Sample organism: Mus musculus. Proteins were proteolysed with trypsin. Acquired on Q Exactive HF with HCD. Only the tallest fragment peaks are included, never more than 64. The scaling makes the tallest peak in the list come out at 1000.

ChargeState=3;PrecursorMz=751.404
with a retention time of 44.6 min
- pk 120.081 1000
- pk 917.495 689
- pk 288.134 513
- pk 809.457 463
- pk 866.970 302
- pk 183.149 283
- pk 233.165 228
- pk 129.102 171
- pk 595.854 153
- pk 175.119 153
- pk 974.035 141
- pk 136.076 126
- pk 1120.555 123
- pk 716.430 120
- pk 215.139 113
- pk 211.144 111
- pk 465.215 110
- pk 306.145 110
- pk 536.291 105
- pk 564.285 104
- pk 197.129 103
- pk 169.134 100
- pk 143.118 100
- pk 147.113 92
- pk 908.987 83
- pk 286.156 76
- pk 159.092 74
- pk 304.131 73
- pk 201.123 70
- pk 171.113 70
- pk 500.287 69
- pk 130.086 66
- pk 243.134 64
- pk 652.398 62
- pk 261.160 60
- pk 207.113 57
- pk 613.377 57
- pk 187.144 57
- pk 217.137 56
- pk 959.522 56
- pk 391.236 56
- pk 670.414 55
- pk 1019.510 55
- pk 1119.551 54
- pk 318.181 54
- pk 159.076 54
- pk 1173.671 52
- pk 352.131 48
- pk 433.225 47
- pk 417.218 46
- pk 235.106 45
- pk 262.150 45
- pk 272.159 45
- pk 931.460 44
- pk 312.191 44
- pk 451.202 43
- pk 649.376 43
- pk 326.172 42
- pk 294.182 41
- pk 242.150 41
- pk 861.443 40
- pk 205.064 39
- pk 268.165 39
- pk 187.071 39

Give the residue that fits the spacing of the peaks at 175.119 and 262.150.
Observed 87.031, residue mass 87.032, matched to serine (S).

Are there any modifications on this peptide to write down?
None to report.

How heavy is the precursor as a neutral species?
Mass (neutral) 2251.190 Da, computed as (m/z − 1.00728) × 3.

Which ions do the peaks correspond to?
175.12 → y(1)
262.15 → y(2)
595.85 → y(11)++
652.40 → y(12)++
716.43 → y(13)++
809.46 → y(15)++
866.97 → y(16)++
917.50 → y(17)++
974.04 → y(18)++
159.08 → b(2)
306.15 → b(3)
1173.67 → y(11)-NH3
908.99 → y(17)-NH3++
288.13 → b(3)-H2O
183.15 → internal LP-CO
187.07 → internal GE
187.14 → internal IT-CO
197.13 → internal IT-H2O
201.12 → internal LS
207.11 → internal SF-CO
211.14 → internal LP
215.14 → internal IT
233.17 → internal FI-CO
235.11 → internal SF
242.15 → internal QL
261.16 → internal FI
120.08 → imm F

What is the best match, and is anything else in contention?
* ASFITDGEQLPSPRPAPLLSR	very strong, 99%